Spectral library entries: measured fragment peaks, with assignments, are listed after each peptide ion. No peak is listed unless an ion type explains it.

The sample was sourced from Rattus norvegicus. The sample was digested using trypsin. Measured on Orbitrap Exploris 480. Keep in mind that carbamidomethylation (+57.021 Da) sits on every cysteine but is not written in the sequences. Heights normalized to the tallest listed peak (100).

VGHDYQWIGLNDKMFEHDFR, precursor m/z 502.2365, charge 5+
120.081 78 imm. F
129.102 80 a_2
136.076 54 imm. Y
159.092 100 imm. W
175.119 44 y_1
322.188 70 y_2
409.183 20 b_4
437.214 16 y_3
544.251 18 a_5
572.244 14 b_5
574.273 19 y_4
700.305 25 b_6
703.314 15 y_5
850.384 34 y_6
981.424 31 y_7
1338.590 33 y_10
1451.666 15 y_11
1508.694 42 y_12
Confidence: high, 99%

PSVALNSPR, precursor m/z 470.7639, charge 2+
157.097 40 a_2
175.119 49 y_1
185.092 49 b_2
255.145 14 y_2-NH3
258.145 16 internal-SVA
266.149 15 b_3-H2O
272.172 12 y_2
284.160 14 b_3
355.198 9 b_4
359.206 7 y_3
473.246 19 y_4
586.331 37 y_5
657.368 75 y_6
756.438 54 y_7
843.470 100 y_8
Confidence: high, 99%

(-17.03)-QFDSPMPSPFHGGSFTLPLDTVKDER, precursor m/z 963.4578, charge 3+
120.081 15 imm. F
175.119 15 y_1
185.092 5 internal-SP
201.106 6 internal-PM-CO
229.101 6 internal-PM
231.113 6 a_2
259.108 7 b_2
304.161 37 y_2
326.171 5 internal-PLD
374.136 6 b_3
461.165 16 b_4
540.208 22 b_5-H2O
547.284 6 y_4
558.218 13 b_5
747.401 17 y_6
862.425 22 y_7
975.510 12 y_8
1072.563 100 y_9
1185.657 7 y_10
1634.842 7 y_15
1685.702 6 b_16-H2O
1703.709 5 b_16
1771.898 10 y_16
1816.790 7 b_17
2016.015 12 y_18
2200.107 25 y_20
2428.197 6 y_22
Confidence: high, 99%

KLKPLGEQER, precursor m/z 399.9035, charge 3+
175.119 75 y_1
242.186 14 b_2
304.163 10 y_2
353.255 6 b_3-NH3
375.235 17 b_7-NH3^2+
394.228 23 prec-NH3^3+
432.220 31 y_3
561.257 7 y_4
618.284 80 y_5
731.370 15 y_6
828.421 100 y_7
956.518 16 y_8
Confidence: high, 99%

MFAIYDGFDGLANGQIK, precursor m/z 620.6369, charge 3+
120.081 100 imm. F
129.102 38 y_1-H2O
136.075 26 imm. Y
147.113 19 y_1
242.150 5 internal-GLA
251.121 12 a_2
260.196 7 y_2
279.116 16 b_2
350.154 18 b_3
445.276 8 y_4
559.319 14 y_5
630.358 31 y_6
800.461 8 y_8
Confidence: high, 99%